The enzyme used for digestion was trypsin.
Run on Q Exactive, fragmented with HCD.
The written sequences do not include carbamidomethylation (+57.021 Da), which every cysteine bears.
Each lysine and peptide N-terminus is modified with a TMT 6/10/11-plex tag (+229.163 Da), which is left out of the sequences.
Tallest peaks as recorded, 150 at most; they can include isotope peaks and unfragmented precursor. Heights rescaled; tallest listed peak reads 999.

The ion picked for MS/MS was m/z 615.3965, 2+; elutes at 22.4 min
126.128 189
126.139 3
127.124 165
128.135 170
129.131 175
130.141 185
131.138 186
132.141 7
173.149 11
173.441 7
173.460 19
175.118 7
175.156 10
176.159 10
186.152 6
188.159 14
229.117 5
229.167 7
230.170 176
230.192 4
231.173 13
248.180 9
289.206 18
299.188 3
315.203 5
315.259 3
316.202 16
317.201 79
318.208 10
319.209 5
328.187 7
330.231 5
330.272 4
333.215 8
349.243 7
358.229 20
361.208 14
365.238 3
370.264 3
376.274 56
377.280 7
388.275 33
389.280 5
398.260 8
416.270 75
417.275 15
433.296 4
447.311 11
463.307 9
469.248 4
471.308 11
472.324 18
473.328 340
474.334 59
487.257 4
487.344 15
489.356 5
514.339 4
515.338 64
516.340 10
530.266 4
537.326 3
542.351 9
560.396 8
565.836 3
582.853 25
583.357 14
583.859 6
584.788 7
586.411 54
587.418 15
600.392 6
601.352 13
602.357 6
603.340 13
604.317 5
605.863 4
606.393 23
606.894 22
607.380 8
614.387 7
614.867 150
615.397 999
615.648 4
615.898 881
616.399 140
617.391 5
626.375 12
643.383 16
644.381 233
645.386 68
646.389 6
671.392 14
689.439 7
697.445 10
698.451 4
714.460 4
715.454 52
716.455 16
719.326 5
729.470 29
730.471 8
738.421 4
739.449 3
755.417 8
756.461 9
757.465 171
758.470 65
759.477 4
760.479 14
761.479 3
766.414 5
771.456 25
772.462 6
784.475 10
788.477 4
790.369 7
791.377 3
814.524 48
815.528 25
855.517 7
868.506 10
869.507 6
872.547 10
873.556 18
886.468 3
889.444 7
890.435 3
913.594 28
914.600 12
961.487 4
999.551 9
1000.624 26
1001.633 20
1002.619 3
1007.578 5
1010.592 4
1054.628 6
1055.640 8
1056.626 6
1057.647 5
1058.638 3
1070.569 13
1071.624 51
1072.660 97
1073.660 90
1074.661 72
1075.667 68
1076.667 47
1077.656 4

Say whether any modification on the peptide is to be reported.
None to report.

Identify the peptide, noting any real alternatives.
SVVEIPK [confident]

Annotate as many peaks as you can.
615.397 is precursor++, 615.898 is precursor++ isotope, 473.328 is y2, 644.381 is b4, 126.128 is reporter ion, 131.138 is reporter ion, 130.141 is reporter ion, 230.170 is intact tag, 129.131 is reporter ion, 757.465 is b5, 128.135 is reporter ion, 127.124 is reporter ion, 616.399 is precursor++ 2nd isotope, 317.201 is b1, 416.270 is b2, 645.386 is b4 isotope, 758.470 is b5 isotope, 515.338 is b3, 474.334 is y2 isotope, 376.274 is y1, 586.411 is y3, 715.454 is y4, 814.524 is y5, 388.275 is a2, 729.470 is a5, 913.594 is y6, 815.528 is y5 isotope, 606.393 is precursor-H2O++, 606.894 is precursor-H2O++ isotope, 358.229 is y4++, 289.206 is a1, 716.455 is y4 isotope, 417.275 is b2 isotope, 587.418 is y3 isotope, 487.344 is a3, 231.173 is intact tag isotope, 626.375 is b4-H2O, 914.600 is y6 isotope, 697.445 is y4-H2O, 318.208 is b1 isotope, 516.340 is b3 isotope, 398.260 is b2-H2O, 730.471 is a5 isotope, 132.141 is reporter ion isotope, 328.187 is int VVE, 377.280 is y1 isotope, 646.389 is b4 2nd isotope, 389.280 is a2 isotope, 229.117 is int VE, 698.451 is y4-H2O isotope, 759.477 is b5 2nd isotope, 739.449 is b5-H2O

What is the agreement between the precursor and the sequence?
The m/z should be 615.3971 in theory, so the error is -1.0 ppm.

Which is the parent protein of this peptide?
tryptophan synthase (AXX17_At5g35860, A0A178UFQ0), residues 63 to 69; it is shared, with other genes numbering 4.